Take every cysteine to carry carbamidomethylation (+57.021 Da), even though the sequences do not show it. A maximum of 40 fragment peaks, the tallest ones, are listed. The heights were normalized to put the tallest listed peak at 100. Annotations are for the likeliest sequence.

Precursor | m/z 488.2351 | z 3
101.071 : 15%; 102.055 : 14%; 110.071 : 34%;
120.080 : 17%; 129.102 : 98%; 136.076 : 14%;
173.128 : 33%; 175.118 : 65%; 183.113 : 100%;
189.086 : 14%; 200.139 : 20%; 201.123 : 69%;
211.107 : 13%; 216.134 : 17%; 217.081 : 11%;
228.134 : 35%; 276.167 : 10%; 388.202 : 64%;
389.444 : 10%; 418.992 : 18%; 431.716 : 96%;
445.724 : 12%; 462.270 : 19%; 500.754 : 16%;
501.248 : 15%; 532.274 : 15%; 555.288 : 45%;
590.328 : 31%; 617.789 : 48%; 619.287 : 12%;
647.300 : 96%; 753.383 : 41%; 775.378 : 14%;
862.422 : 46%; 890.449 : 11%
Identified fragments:
mz,ion
175.118,y1
276.167,y2
462.270,y4
590.328,y5
753.383,y6
890.449,y7
445.724,y7 2+
617.789,y10 2+
500.754,y8-H2O 2+
501.248,y8-NH3 2+
211.107,b2-H2O
102.055,a1
201.123,a2
101.071,imm. Q
110.071,imm. H
136.076,imm. Y
Assignment: EVSEQHYQSVTR
Confidence: 0.99
Molecular formula: C61H95N19O23 | Precursor error: -0.9 ppm | Backbone bonds with an ion: 7 of 11 | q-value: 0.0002 | Protein match: Intron-binding protein aquarius (emb-4, Q9U1Q7) | Location: 328-339 | Species: Caenorhabditis elegans | Observed mass: 1461.683 Da | Residues the ladder does not order: E1-V2, S3-Q5, S9-V10

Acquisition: Taxonomy: Caenorhabditis elegans. Proteins were digested with trypsin. MS instrument: Q Exactive HF | fragmentation: HCD.